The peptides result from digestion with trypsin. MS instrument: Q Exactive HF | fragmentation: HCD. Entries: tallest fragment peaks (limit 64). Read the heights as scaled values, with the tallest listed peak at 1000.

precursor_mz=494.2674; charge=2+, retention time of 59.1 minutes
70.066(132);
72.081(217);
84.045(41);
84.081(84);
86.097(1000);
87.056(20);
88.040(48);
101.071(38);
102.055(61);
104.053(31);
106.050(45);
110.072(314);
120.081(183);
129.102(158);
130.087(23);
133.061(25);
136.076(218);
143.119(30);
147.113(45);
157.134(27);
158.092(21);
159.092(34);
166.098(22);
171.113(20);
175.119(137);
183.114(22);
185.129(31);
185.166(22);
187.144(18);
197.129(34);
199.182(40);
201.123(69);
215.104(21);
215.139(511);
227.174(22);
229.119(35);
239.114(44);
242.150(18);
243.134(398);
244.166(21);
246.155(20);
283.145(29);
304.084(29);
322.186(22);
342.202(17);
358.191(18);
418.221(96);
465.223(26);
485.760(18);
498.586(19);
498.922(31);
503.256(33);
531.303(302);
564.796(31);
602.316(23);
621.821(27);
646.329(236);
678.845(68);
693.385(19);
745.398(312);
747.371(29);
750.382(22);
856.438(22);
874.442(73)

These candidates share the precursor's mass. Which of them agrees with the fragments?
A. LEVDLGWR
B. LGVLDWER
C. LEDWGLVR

Option A: LEVDLGWR. In terms of matched b and y ions, the counts are 8 for A, 3 for B and 4 for C.

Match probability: 99%
Identified fragments: {"175.12": "y1 +R", "418.22": "y3 +GW", "531.30": "y4 +L", "646.33": "y5 +D", "745.40": "y6 +V", "874.44": "y7 +E", "243.13": "b2 +LE", "342.20": "b3 +V", "158.09": "y1-NH3", "856.44": "y7-H2O", "215.14": "a2", "143.12": "int LG-CO", "171.11": "int LG", "201.12": "int EV-CO", "215.10": "int VD", "229.12": "int EV", "72.08": "V immonium", "84.05": "E-H2O immonium", "86.10": "L/I immonium", "88.04": "D immonium", "102.06": "E immonium", "159.09": "W immonium"}